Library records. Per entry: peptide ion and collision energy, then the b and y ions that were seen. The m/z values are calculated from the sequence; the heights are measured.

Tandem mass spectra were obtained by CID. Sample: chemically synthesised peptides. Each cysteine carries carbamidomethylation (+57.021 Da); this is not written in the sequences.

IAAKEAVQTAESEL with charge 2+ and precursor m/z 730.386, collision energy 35
mz 256.166; rel 130; id b3
mz 261.145; rel 258; id y2
mz 342.208; rel 19; id b7^2
mz 348.177; rel 1471; id y3
mz 384.261; rel 222; id b4
mz 406.237; rel 32; id b8^2
mz 456.761; rel 189; id b9^2
mz 477.219; rel 1215; id y4
mz 492.280; rel 434; id b10^2
mz 513.303; rel 656; id b5
mz 548.256; rel 1879; id y5
mz 556.801; rel 2477; id b11^2
mz 584.340; rel 3069; id b6
mz 600.317; rel 1843; id b12^2
mz 602.806; rel 48; id y11^2
mz 638.325; rel 1327; id y12^2
mz 649.304; rel 4431; id y6
mz 664.838; rel 6802; id b13^2
mz 673.844; rel 292; id y13^2
mz 683.409; rel 10000; id b7
mz 777.362; rel 6714; id y7
mz 811.467; rel 6533; id b8
mz 876.431; rel 2051; id y8
mz 912.515; rel 3206; id b9
mz 947.468; rel 231; id y9
mz 983.552; rel 4429; id b10
mz 1076.511; rel 505; id y10
mz 1112.595; rel 6030; id b11
mz 1199.627; rel 1810; id b12
mz 1204.606; rel 255; id y11
mz 1275.643; rel 418; id y12
mz 1328.669; rel 116; id b13
mz 1346.680; rel 24; id y13

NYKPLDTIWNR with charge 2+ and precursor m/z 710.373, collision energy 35
mz 278.114; rel 564; id b2
mz 289.162; rel 117; id y2
mz 345.190; rel 61; id y5^2
mz 366.190; rel 48; id b6^2
mz 406.208; rel 223; id b3
mz 416.714; rel 46; id b7^2
mz 459.246; rel 33; id y7^2
mz 473.256; rel 95; id b8^2
mz 475.241; rel 405; id y3
mz 503.261; rel 85; id b4
mz 507.772; rel 274; id y8^2
mz 566.295; rel 46; id b9^2
mz 571.819; rel 3467; id y9^2
mz 588.325; rel 233; id y4
mz 616.345; rel 161; id b5
mz 623.317; rel 74; id b10^2
mz 653.351; rel 516; id y10^2
mz 689.373; rel 2018; id y5
mz 731.372; rel 838; id b6
mz 804.400; rel 433; id y6
mz 832.420; rel 37; id b7
mz 917.484; rel 230; id y7
mz 945.504; rel 207; id b8
mz 1014.537; rel 10000; id y8
mz 1131.583; rel 39; id b9
mz 1142.632; rel 354; id y9
mz 1245.626; rel 96; id b10
mz 1305.695; rel 11; id y10

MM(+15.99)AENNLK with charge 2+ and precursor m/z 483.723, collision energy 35
mz 147.113; rel 93; id y1
mz 260.197; rel 141; id y2
mz 279.083; rel 1464; id b2
mz 309.166; rel 2; id y5^2
mz 350.120; rel 503; id b3
mz 374.240; rel 122; id y3
mz 418.203; rel 1318; id y7^2
mz 479.163; rel 1; id b4
mz 488.283; rel 215; id y4
mz 593.206; rel 77; id b5
mz 617.325; rel 1324; id y5
mz 688.362; rel 10000; id y6
mz 707.249; rel 162; id b6
mz 820.333; rel 247; id b7
mz 835.398; rel 1202; id y7